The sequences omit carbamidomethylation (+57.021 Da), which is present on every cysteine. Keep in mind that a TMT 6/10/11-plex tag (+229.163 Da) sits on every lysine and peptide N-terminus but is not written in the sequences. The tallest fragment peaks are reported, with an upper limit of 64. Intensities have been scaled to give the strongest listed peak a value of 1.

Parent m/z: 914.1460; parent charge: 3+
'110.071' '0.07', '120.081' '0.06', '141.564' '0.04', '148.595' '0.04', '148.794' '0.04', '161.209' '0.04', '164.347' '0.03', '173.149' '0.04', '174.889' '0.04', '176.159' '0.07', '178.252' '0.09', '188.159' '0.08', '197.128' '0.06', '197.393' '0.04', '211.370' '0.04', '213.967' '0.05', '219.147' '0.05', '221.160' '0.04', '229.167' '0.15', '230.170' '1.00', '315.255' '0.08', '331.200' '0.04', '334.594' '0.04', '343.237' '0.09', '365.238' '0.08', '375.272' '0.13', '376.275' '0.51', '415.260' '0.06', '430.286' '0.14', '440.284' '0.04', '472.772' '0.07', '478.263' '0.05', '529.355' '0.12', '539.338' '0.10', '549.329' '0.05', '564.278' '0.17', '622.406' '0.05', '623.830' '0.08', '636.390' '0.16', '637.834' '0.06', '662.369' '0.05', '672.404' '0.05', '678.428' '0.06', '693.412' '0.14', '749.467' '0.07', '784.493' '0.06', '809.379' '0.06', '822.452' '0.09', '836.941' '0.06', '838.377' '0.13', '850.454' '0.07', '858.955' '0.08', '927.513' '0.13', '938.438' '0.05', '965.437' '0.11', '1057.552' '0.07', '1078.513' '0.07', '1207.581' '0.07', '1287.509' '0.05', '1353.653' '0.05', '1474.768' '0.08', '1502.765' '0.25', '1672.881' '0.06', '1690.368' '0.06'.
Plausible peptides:
#1 LSVSGRDENSVELTMAEGPYK: high
Mods: only the fixed ones
Elemental formula: C112[13C]8H196N28[15N]2O40S
Theoretical neutral mass: 2739.4155 Da
Intensity explained: 50%
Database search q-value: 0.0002
Protein match: Neutral alpha-glucosidase AB (GANAB, Q14697)
Species: Homo sapiens
Stretches of unproven order: L1-S2, S4-R6, E8-S10, V11-E12, L13-T14, M15-A16
Fragment assignments: 376.275 -> y1 | 539.338 -> y2 | 636.390 -> y3 | 693.412 -> y4 | 822.452 -> y5 | 430.286 -> b2 | 529.355 -> b3 | 415.260 -> b6 2+ | 472.772 -> b7 2+ | 637.834 -> b10 2+ | 1502.765 -> b12 | 858.955 -> b14 2+ | 927.513 -> b7-NH3 | 315.255 -> a1 | 1474.768 -> a12 | 230.170 -> tag ion

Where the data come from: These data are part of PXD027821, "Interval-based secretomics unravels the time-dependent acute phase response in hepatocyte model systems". The origin of the sample is Homo sapiens. Sample details: material: secretome (cell culture supernatant). The enzyme used for digestion was trypsin. Acquisition was done on Q Exactive.